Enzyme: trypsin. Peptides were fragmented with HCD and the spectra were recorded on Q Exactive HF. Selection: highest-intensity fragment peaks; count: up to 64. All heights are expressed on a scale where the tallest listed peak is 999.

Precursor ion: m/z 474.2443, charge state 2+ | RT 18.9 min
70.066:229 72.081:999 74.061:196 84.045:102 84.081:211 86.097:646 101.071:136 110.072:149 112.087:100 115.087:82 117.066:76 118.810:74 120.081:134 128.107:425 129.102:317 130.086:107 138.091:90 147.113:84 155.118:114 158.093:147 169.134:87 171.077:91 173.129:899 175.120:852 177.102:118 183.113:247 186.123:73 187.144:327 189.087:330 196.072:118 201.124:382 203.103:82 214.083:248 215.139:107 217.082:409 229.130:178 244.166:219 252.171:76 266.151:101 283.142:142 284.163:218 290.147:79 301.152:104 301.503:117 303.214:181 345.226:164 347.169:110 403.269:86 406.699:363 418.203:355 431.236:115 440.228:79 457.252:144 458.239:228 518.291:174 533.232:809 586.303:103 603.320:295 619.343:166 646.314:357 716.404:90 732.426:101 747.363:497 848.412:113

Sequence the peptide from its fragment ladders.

Precursor m/z 474.2443 at 2+ works out to 946.474 Da neutral mass.

The y series goes from the C-terminus, and its starting value is water plus a proton (19.018):
y1 175.120: +156.102 = R
y2 290.147: +115.027 = D
y3 418.203: +128.056 = Q
y4 533.232: +115.029 = D
y5 646.314: +113.082 = L/I
y6 747.363: +101.049 = T
y7 848.412: +101.049 = T
The gap from the last y ion to the whole peptide (MH+) is 99.07, which corresponds to V

The match is the peptide VTTIDQDR. Its calculated mass is 946.472 Da. The steps do not tell L from I, so the letters chosen there are not shown by the ladders.

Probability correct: 0.99
Identified fragments: 72.081: immonium V; 74.061: immonium T; 84.045: immonium Q-NH3; 86.097: immonium L/I; 101.071: immonium Q; 112.087: immonium R-NH3; 158.093: y1-NH3; 173.129: a2; 175.120: y1; 183.113: b2-H2O; 187.144: internal TI-CO; 201.124: b2; 203.103: internal TT; 215.139: internal TI; 284.163: b3-H2O; 290.147: y2; 418.203: y3; 533.232: y4; 646.314: y5; 747.363: y6; 848.412: y7